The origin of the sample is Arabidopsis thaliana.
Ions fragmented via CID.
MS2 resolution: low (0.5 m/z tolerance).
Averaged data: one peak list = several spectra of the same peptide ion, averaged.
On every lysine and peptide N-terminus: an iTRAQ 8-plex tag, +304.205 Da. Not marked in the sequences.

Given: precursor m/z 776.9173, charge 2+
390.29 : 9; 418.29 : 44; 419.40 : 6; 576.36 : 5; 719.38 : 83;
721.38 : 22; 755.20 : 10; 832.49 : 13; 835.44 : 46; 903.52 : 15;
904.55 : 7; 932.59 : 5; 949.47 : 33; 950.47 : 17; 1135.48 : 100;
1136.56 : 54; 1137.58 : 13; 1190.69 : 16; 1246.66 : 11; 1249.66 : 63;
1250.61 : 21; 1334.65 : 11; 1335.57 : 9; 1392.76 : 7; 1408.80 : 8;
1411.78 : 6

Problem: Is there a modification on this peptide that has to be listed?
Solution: Negative.

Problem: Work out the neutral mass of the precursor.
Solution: 1551.820 Da [(m/z − 1.00728) × 2].

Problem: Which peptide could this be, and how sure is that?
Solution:
* LWDLATGESTR - very high, 99%

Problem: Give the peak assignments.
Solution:
1135.48	y10
719.38	b3
1249.66	a9
1136.56	y10 13C
418.29	b1
949.47	y9
721.38	y7
950.47	y9 13C
1190.69	b8
903.52	b5
832.49	b4
390.29	a1
904.55	b5 13C
419.40	b1 13C
576.36	a2
932.59	y9-NH3

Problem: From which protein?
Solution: Small ribosomal subunit protein RACK1y (RACK1B, Q9C4Z6), residues 89 to 99.